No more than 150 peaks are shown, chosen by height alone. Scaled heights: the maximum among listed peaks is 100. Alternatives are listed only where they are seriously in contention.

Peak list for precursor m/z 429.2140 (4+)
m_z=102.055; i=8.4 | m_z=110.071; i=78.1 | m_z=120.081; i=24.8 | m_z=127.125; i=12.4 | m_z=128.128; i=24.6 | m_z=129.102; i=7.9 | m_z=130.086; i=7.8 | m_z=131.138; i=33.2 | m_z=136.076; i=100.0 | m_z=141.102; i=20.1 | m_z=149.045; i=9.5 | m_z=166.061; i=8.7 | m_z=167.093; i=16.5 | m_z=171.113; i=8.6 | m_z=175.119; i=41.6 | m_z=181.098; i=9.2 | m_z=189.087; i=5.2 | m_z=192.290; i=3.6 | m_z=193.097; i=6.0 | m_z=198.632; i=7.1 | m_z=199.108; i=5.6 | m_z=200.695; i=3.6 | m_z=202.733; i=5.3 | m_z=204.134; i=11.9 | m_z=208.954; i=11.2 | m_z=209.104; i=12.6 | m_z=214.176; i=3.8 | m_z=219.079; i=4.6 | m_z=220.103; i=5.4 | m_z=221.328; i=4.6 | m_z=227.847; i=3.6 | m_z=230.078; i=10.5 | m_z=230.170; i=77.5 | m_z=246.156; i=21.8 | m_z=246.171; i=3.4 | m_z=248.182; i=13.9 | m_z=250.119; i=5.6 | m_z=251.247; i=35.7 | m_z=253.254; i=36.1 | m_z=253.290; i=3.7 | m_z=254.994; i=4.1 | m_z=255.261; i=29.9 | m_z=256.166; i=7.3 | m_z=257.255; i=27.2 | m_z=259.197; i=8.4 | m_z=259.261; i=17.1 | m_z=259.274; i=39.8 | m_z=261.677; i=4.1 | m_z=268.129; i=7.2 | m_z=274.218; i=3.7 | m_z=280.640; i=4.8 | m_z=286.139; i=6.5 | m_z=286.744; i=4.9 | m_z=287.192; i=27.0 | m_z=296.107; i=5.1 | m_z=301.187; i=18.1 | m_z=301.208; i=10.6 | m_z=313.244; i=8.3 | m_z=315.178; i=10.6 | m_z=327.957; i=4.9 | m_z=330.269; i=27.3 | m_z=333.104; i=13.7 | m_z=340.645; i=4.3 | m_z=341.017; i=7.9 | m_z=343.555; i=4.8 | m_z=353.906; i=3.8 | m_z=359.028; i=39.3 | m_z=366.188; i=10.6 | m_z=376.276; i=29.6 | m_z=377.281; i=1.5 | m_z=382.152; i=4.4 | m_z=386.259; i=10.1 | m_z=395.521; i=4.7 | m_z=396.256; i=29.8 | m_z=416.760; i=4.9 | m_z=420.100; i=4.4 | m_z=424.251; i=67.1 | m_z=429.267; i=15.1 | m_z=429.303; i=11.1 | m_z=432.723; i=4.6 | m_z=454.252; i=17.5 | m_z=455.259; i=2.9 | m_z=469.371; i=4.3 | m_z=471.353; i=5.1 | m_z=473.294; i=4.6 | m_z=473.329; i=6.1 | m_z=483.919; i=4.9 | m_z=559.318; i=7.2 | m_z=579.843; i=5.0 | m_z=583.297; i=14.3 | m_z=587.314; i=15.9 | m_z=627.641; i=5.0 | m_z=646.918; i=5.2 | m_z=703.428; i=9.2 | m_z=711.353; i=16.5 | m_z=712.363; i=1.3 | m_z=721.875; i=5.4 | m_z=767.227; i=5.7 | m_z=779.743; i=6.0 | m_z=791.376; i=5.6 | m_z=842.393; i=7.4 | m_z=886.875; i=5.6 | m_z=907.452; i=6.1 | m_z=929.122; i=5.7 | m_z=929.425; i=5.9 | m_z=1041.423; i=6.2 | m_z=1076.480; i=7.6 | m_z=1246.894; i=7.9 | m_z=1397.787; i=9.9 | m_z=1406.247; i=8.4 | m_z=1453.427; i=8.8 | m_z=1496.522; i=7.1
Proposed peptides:
1. [TMT6plex]-GHYPTSMQEAHAR - confident, 99%
Mods: a TMT 6/10/11-plex tag on the N-terminus; Molecular formula: C70[13C]4H113N22[15N]O22S; Theoretical neutral mass: 1712.8256 Da; Mass error: +0.8 ppm; Matched intensity: 43%; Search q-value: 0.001; Precursor neutral mass: 1712.827 Da; Residues the ladder does not order: P4-T5, A10-H11
Labelled peaks:
E immonium 102.055
H immonium 110.071
reporter 127.125
reporter 128.128
reporter 131.138
Y immonium 136.076
y1+ 175.119
cleaved tag 230.170
y2+ 246.156
a1+ 259.197
PTS-H2O internal 268.129
PTS internal 286.139
b1+ 287.192
y3-NH3+ 366.188
a2+ 396.256
b2+ 424.251
y4+ 454.252
y4+ M+1 455.259
a3+ 559.318
y5+ 583.297
b3+ 587.314
y6+ 711.353
y7+ 842.393
y8+ 929.425

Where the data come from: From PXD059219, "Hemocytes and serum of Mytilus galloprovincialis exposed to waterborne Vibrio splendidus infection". Sample: Mytilus galloprovincialis. The sample: run type: fraction series; material: hemocytes; tmt mix: 5 control and 5 Vibrio splendidus infected pools; fraction: high pH fraction 3. Digestion enzyme: trypsin. The instrument in this experiment was LTQ Orbitrap Elite.